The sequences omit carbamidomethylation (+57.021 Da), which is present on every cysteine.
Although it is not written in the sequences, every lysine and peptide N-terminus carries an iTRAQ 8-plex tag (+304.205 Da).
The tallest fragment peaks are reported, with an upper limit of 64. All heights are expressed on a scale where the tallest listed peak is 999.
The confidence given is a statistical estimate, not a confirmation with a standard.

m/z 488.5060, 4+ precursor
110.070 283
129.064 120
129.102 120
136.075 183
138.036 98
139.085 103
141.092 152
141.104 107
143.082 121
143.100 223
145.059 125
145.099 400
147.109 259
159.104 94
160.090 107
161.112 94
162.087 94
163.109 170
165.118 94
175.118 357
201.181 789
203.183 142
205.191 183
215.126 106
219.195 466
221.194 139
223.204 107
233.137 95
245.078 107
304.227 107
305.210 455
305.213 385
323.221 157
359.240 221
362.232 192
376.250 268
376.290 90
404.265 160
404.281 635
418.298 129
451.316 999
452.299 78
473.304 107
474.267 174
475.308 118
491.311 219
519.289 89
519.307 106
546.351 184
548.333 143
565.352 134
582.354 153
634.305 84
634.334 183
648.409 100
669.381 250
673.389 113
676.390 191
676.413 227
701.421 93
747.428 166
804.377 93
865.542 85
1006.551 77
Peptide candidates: {"VSGQAGSDEFSMK": "confident"}
PTMs: only the fixed ones
Elemental formula: C69[13C]14H135N21[15N]2O28S
Calculated monoisotopic mass: 1949.9978 Da
Precursor error: -1.5 ppm
Share of listed intensity explained: 27%
Matched peaks:
305.210: whole tag
404.281: b1
451.316: y1
473.304: b2-H2O
491.311: b2
548.333: b3
582.354: y2
669.381: y3
676.390: b4
747.428: b5

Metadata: The sample originates from Arachis hypogaea. The sample: run type: fraction series; material: shell; extract: high-pH reversed-phase peptide fraction; itraq channels: mixed treatment conditions. The digest was prepared with trypsin. Instrument used: TripleTOF 5600.